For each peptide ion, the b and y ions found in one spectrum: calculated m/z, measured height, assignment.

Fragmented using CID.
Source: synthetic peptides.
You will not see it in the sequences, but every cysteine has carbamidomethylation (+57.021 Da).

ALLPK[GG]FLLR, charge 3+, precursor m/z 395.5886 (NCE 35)
175.119	20	y1
185.128	230	b2
201.147	20	y3++
274.681	50	y4++
288.203	140	y2
298.213	200	b3
319.205	140	b5++
401.287	80	y3
444.277	969	y6++
449.281	30	b7++
500.819	999	y7++
548.355	180	y4
557.361	50	y8++
637.403	20	b5
784.472	20	b6

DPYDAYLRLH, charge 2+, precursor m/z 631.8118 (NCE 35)
213.087	10	b2
269.161	30	y2
376.150	80	b3
386.727	10	y6++
425.262	110	y3
444.240	20	y7++
491.177	140	b4
525.772	190	y8++
538.346	190	y4
554.277	20	b9++
562.214	90	b5
574.298	999	y9++
701.409	190	y5
725.278	70	b6
772.446	250	y6
838.362	60	b7
887.473	220	y7
994.463	90	b8
1050.537	50	y8
1107.547	180	b9

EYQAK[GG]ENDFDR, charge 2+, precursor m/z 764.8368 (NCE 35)
290.146	80	y2
293.113	30	b2
421.172	100	b3
437.214	310	y3
489.220	10	b7++
492.209	80	b4
519.236	50	y7++
552.241	210	y4
554.755	160	y8++
618.784	200	y9++
666.284	450	y5
677.781	20	b10++
700.315	160	y10++
734.347	200	b5
795.327	999	y6
863.389	80	b6
977.432	40	b7
1037.465	480	y7
1092.459	120	b8
1108.502	500	y8
1236.560	60	y9
1239.528	20	b9
1354.555	90	b10

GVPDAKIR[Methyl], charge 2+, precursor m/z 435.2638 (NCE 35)
157.097	20	b2
251.179	10	y4++
302.219	10	y2
357.219	999	y6++
501.351	70	y4
616.378	20	y5
713.430	160	y6

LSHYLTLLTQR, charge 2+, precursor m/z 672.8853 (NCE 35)
303.178	61	y2
338.182	169	b3
358.192	15	b6++
366.224	15	y6++
404.225	200	y3
501.246	184	b4
504.298	15	y8++
517.309	230	y4
572.827	999	y9++
585.830	61	b10++
614.330	200	b5
616.343	353	y10++
630.393	230	y5
715.377	108	b6
731.441	384	y6
828.461	92	b7
844.525	476	y7
941.545	184	b8
1007.588	415	y8
1042.593	46	b9
1170.652	31	b10

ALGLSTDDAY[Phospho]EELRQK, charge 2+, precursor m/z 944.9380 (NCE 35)
355.234	60	b4
431.272	140	y3
442.266	40	b5
543.314	40	b6
544.357	180	y4
558.758	40	y8++
616.271	60	y9++
658.341	100	b7
673.399	230	y5
724.309	170	y11++
767.825	589	y12++
773.368	170	b8
802.442	280	y6
807.856	50	b14++
824.367	220	y13++
844.405	240	b9
852.877	999	y14++
871.885	150	b15++
909.419	160	y15++
1045.471	260	y7
1087.434	50	b10
1116.509	500	y8
1216.477	40	b11
1231.535	430	y9
1345.520	60	b12
1346.562	230	y10
1447.610	210	y11
1458.604	50	b13
1534.642	330	y12
1614.705	150	b14
1704.748	20	y14
1742.763	30	b15

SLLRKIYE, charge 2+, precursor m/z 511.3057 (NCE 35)
148.060	20	y1
201.123	100	b2
276.655	60	y4++
311.124	559	y2
314.207	20	b3
356.247	50	b6++
411.248	170	y6++
424.208	999	y3
437.779	460	b7++
467.790	60	y7++
470.309	70	b4
552.303	50	y4
598.404	220	b5
708.404	100	y5
711.488	799	b6
821.488	190	y6
874.551	100	b7

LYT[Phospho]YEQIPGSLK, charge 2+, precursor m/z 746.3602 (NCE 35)
260.197	10	y2
277.155	30	b2
347.229	10	y3
404.250	20	y4
458.169	60	b3
501.303	999	y5
614.387	140	y6
621.232	10	b4
689.818	30	y11++
871.488	170	y8
878.333	50	b6
991.417	120	b7
1034.552	100	y9
1215.566	100	y10
1345.608	10	b11

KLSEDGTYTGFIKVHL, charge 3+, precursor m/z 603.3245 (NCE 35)
229.634	10	b4++
242.186	50	b2
269.161	80	y2
305.208	20	y5++
366.182	20	b7++
368.229	50	y3
378.742	70	y6++
407.253	120	y7++
447.714	40	b8++
458.261	210	b4
496.324	180	y4
498.238	100	b9++
526.748	20	b10++
539.308	150	y9++
573.288	80	b5
589.832	50	y10++
609.408	90	y5
618.343	130	y11++
630.309	20	b6
656.825	20	b12++
675.856	100	y12++
720.872	40	b13++
731.357	120	b7
740.378	60	y13++
756.477	130	y6
770.406	270	b14++
783.894	769	y14++
813.498	240	y7
838.936	999	b15++
840.436	909	y15++
894.420	150	b8
914.546	100	y8
995.468	40	b9
1052.490	60	b10
1077.609	70	y9
1199.558	30	b11
1312.642	20	b12

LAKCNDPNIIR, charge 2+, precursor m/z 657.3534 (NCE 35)
288.203	40	y2
313.223	20	b3
364.208	30	y6++
401.287	10	y3
473.254	100	b4
501.245	30	y8++
515.330	10	y4
565.293	609	y9++
570.298	30	b10++
587.297	30	b5
600.811	170	y10++
612.383	999	y5
702.324	559	b6
727.410	50	y6
841.453	150	y7
913.420	20	b8
1001.483	380	y8
1026.504	40	b9
1129.578	20	y9
1139.588	50	b10

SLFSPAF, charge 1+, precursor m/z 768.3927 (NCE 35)
237.123	20	y2
334.176	999	y3
348.192	20	b3
421.208	300	y4
435.224	100	b4
532.277	50	b5
568.277	210	y5
603.314	360	b6
681.361	10	y6